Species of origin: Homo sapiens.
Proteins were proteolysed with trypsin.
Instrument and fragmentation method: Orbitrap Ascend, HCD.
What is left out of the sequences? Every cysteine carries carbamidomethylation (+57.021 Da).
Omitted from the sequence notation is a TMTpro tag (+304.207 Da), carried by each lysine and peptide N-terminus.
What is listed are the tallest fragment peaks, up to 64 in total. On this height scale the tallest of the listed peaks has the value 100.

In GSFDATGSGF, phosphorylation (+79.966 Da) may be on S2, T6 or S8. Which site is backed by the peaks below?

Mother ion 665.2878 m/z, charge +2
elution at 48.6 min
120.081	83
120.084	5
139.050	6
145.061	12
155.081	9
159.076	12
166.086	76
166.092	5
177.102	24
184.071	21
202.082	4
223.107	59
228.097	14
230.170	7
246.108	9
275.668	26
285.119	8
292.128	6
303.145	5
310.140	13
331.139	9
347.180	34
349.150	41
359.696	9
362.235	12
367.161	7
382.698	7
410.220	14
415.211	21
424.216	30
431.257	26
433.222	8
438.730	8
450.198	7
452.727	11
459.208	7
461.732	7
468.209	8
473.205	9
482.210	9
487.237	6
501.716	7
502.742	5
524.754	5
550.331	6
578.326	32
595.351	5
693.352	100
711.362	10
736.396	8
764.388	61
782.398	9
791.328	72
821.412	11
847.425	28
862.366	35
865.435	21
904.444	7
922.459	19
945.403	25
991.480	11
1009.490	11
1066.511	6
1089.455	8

S2 carries the modification: GS(+79.97)FDATGSGF. The signal assigned to y5 at 468.209, b4 at 791.328 and b5 at 862.366 is compatible with S2 and not with T6. The modification must be on S2, not on S8, to fit y3 at 310.140, b4 at 791.328 and b5 at 862.366.

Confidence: 99%
Fragment ions: 120.081 F immonium; 145.061 int(GS); 159.076 int(TG); 166.086 y1; 184.071 int(GSG-H2O); 202.082 int(GSG); 223.107 y2; 228.097 int(TGS-H2O); 246.108 int(TGS); 292.128 y3-H2O; 310.140 y3; 349.150 y4-H2O; 362.235 b1; 367.161 y4; 431.257 b2-H3PO4; 450.198 y5-H2O; 468.209 y5; 578.326 b3-H3PO4; 693.352 b4-H3PO4; 764.388 b5-H3PO4; 791.328 b4; 862.366 b5; 865.435 b6-H3PO4; 922.459 b7-H3PO4; 945.403 b6-H2O; 1009.490 b8-H3PO4; 1066.511 b9-H3PO4; 1089.455 b8-H2O